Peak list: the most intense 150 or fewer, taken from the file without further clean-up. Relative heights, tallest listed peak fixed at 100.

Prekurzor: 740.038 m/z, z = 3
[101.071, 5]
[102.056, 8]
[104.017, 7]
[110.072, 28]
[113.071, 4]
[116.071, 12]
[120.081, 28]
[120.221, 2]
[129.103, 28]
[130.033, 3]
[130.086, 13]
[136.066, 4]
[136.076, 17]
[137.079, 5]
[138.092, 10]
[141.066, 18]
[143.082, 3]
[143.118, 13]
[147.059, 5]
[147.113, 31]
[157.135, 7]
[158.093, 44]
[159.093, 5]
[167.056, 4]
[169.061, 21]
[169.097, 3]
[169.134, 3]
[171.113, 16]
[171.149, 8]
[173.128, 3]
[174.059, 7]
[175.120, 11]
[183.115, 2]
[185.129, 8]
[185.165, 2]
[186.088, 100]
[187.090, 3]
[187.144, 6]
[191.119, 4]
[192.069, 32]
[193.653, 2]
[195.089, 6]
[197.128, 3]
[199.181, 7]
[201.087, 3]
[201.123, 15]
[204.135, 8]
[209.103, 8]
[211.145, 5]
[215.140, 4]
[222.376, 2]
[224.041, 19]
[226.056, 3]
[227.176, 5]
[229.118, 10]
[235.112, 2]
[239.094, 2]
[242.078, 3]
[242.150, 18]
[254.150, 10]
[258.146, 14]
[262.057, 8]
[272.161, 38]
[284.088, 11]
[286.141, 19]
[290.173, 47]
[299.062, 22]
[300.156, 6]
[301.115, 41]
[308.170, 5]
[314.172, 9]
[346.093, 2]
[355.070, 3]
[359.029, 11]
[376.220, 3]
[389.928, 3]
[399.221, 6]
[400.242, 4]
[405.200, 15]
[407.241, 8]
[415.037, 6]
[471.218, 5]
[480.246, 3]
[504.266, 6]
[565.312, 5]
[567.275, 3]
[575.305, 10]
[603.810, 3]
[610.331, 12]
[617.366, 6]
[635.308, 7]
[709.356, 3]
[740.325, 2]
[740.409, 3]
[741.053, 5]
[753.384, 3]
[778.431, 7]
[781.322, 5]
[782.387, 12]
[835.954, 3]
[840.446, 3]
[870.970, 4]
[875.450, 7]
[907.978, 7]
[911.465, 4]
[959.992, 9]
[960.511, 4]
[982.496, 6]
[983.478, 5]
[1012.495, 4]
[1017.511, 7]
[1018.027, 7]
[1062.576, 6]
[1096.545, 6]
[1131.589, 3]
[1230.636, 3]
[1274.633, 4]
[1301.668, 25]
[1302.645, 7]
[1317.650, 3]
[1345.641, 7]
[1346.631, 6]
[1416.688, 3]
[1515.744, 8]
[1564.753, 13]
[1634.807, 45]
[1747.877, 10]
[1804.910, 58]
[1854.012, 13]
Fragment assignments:
147.113 → y(1)
290.173 → y(2)
405.200 → y(3)
504.266 → y(4)
575.305 → y(5)
565.312 → y(10)^2
1301.668 → y(12)
1416.688 → y(13)
782.387 → y(14)^2
1634.807 → y(15)
1747.877 → y(16)
1804.910 → y(17)
186.088 → b(2)
301.115 → b(3)
471.218 → b(5)
129.103 → y(1)-H2O
130.086 → y(1)-NH3
272.161 → y(2)-H2O
169.061 → b(2)-NH3
284.088 → b(3)-NH3
567.275 → b(6)-NH3
158.093 → a(2)
143.118 → int. LG-CO
157.135 → int. LA-CO
171.113 → int. LG
185.129 → int. LA
199.181 → int. LI-CO
201.123 → int. DL-CO
227.176 → int. LI
229.118 → int. DL
242.150 → int. GLA
286.141 → int. DLG
300.156 → int. ADL
120.081 → F immonium
187.090 → b(2)+i
Assignment: NADLGLAFDGDGDRLIAVDE(+14.02)K
Assignment confidence: tentative, 45%
Other possibilities: NADIGLAFDGDGDRLIAVDE(+14.02)K [tentative, 45%]
I/L variants: identical fragment masses.

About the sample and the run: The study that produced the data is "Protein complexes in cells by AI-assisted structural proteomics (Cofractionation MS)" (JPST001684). Sample origin: Bacillus subtilis subsp. subtilis str. 168. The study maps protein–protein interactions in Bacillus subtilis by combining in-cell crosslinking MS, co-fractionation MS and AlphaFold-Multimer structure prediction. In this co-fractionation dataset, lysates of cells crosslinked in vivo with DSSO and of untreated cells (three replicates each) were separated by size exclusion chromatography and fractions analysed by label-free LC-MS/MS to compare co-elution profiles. Conditions of this sample: strain: 168. Protein digestion was performed with trypsin. The mass spectrometer used for acquisition was Q Exactive.